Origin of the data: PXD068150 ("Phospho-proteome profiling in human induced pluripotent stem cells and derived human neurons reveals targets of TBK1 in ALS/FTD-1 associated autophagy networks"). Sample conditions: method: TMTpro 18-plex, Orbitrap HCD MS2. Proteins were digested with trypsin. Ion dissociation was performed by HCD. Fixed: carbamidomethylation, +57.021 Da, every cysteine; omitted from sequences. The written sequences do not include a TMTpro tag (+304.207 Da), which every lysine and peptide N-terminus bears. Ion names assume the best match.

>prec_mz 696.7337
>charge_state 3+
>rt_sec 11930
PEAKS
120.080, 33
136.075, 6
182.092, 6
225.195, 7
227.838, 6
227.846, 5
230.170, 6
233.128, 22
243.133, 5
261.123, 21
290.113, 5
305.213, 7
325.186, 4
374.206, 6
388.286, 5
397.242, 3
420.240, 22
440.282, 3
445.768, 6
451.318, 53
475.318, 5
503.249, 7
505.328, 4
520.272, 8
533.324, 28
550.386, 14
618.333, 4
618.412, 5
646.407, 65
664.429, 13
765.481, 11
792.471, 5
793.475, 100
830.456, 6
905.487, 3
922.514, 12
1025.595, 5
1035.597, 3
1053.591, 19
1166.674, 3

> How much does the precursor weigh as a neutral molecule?
2087.179 Da, which is the difference m/z − 1.00728 multiplied by 3.

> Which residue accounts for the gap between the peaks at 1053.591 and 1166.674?
Peak-to-peak difference 113.083; matches leucine or isoleucine (L/I), residue mass 113.084.

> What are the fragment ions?
mz,ion
120.080,F immonium
136.075,Y immonium
233.128,int(PY-CO)
243.133,int(IE)
261.123,int(PY)
305.213,cleaved tag
374.206,int(PYI)
397.242,y4^2
420.240,b1
451.318,y1
503.249,int(PYIE)
505.328,a2
533.324,b2
550.386,y2
618.412,a3
646.407,b3
664.429,y3
765.481,a4
793.475,b4
905.487,y5-NH3
922.514,y5
1025.595,a6
1035.597,y6
1053.591,b6
1166.674,b7

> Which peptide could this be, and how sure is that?
1) DILFPYIEENVK - 99%

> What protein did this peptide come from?
Enolase-phosphatase E1 (ENOPH1, Q9UHY7), residues 29 to 40.

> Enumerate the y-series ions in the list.
y1, y2, y3, y4, y5 and y6.

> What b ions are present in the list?
b1, b2, b3, b4, b6 and b7.